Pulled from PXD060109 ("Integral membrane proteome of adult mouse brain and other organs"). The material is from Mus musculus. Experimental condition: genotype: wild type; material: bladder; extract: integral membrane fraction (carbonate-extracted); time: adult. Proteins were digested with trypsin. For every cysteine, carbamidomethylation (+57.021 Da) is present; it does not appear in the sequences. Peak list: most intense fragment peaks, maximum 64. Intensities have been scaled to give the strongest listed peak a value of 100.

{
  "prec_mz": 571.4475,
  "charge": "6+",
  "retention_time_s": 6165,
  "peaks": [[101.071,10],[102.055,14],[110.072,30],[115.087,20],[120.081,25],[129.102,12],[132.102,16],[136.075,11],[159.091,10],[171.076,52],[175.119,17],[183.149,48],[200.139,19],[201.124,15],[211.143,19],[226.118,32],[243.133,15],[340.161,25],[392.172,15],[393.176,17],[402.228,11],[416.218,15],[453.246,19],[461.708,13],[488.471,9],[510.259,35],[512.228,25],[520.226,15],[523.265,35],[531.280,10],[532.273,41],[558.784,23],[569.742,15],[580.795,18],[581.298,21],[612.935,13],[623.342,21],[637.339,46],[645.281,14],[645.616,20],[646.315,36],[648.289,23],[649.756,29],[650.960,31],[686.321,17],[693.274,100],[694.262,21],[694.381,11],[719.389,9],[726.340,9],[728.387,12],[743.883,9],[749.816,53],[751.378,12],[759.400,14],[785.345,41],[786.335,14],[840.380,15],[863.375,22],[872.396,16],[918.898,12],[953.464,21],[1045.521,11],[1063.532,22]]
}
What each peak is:
y1 +R	175.119
y3 +GC	392.172
y4 +Q	520.226
y5 +Q	648.289
y6 +H	785.345
y6++	393.176
y7++ +H	461.708
y8++ +T	512.228
y9++ +D	569.742
y10++ +C	649.756
y11++ +S	693.274
y12++ +L	749.816
y14++ +NL	863.375
y16+++ +PQ	650.960
b7	694.381
b10 +HMT	1063.532
b10++	532.273
b11++ +P	580.795
b12++ +I	637.339
y15-NH3++	918.898
b10-H2O	1045.521
b10-H2O++	523.265
b14-H2O++	728.387
int(PI-CO)	183.149
int(SI)	201.124
int(PI)	211.143
int(PQ)	226.118
int(PQN)	340.161
int(PQNL)	453.246
immonium Q	101.071
immonium H	110.072
b11++ isotope	581.298
Best candidate: VSIHSLGHMTPILSPQNLLSCDTHHQQGCR [confident, 99%]
Modifications: only the fixed ones | Calculated monoisotopic mass: 3422.6394 Da | Share of listed intensity explained: 60% | Bonds covered: 17 of 29 | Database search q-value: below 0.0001 | Protein: Tubulointerstitial nephritis antigen-like (Tinagl1, Q99JR5)